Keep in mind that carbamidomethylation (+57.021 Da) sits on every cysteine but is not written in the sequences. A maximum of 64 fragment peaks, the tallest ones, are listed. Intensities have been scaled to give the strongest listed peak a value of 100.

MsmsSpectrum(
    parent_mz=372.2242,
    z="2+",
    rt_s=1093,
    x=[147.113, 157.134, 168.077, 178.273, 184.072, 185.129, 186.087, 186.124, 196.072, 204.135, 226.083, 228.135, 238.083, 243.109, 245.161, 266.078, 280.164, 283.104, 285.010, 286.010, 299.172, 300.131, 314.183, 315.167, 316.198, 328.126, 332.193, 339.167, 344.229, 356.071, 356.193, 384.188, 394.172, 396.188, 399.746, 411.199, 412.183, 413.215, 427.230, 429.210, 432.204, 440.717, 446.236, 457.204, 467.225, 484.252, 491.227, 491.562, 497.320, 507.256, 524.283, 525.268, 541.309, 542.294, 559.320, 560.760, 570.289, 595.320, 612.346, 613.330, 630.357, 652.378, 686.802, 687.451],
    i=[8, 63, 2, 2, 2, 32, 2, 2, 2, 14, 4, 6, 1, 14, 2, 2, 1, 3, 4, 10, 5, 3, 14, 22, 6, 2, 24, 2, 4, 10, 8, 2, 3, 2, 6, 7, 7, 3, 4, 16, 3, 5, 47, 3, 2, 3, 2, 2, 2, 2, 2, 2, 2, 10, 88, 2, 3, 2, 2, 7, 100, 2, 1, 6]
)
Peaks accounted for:
y1	147.113
a2	157.134
b2	185.129
internal QG	186.087
y2-18	186.124
y2	204.135
internal LN	228.135
internal NQ	243.109
y5^2+	280.164
internal ALN	299.172
internal NQG	300.131
y3-18	314.183
y3-17	315.167
y3	332.193
internal LNQ	356.193
internal LNQG	413.215
internal ALNQ	427.230
y4-17	429.210
y4	446.236
y5-17	542.294
y5	559.320
y6-17	613.330
y6	630.357
Best candidate: LALNQGK (0.99)
Modifications: none | Calculated monoisotopic mass: 742.4337 Da | Share of listed intensity explained: 79%

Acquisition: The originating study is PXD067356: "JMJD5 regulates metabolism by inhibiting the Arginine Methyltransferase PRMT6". The study covers Homo sapiens and Mus musculus. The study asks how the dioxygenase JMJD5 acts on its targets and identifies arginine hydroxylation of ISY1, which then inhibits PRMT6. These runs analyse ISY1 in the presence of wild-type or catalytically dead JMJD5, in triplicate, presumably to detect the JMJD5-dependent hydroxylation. The sample: genotype: JMJD5 wild type. The sample was digested using trypsin. The peptide ions were fragmented by HCD; the mass spectrometer was Orbitrap Fusion Lumos.